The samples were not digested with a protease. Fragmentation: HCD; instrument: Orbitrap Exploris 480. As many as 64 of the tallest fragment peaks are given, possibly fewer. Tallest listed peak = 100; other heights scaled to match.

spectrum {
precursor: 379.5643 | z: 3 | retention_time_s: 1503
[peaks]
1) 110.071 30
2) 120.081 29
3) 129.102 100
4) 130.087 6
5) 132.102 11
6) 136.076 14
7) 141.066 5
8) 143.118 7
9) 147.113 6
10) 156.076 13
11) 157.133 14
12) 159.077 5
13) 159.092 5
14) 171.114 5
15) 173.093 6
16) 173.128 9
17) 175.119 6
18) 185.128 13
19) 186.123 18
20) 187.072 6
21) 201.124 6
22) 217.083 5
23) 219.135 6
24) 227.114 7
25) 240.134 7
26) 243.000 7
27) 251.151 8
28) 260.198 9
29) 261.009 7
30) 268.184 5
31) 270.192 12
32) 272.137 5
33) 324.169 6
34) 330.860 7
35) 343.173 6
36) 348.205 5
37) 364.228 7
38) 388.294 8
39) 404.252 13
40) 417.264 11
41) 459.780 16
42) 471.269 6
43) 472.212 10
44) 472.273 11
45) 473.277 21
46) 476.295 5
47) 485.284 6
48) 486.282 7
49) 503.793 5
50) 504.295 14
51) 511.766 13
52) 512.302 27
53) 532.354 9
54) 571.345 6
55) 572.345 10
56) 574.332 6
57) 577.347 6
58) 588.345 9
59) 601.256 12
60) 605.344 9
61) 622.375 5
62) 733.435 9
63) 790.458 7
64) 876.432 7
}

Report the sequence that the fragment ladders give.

From precursor m/z 379.5643 and charge 3+, the neutral mass comes to 1135.671 Da.

Starting from water plus a proton (19.018), the y series reads from the C-terminus:
y1 132.102: +113.084 = L/I
y2 219.135: +87.033 = S
y4 404.252: +185.117 = perhaps G + K (order unknown)
y5 532.354: +128.102 = K
Delta mass, final y ion to intact peptide (MH+): 604.32 = an unassigned stretch

b series, N-terminal end first, starting from the mass of a proton (1.007):
b2 270.192: +269.185 = perhaps L/I + R (order unknown)
b3 417.264: +147.072 = F
b4 504.295: +87.031 = S
b5 605.344: +101.049 = T
b6 733.435: +128.091 = K
b7 790.458: +57.023 = G
Gap between the last b ion and the whole peptide (MH+, less water): 328.21 = an unassigned stretch

Across the two ladders, b 790.458 to the complement of y 219.135: 128.09 = K

These singly charged ions give only part of the sequence: [269.185]FSTKGKSL. I and L are not distinguished.

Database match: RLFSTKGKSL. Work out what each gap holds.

RL weighs 269.185, for the gap of 269.185.
Whole peptide: calculated 1135.671 Da, measured 1135.671.

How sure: 99%
Assignments: 120.081: Imm-F, 132.102: y1, 201.124: y2-18, 219.135: y2, 270.192: b2, 404.252: y4, 417.264: b3, 459.780: b8^2+, 486.282: b4-18, 504.295: b4, 532.354: y5, 577.347: a5, 605.344: b5, 733.435: b6, 790.458: b7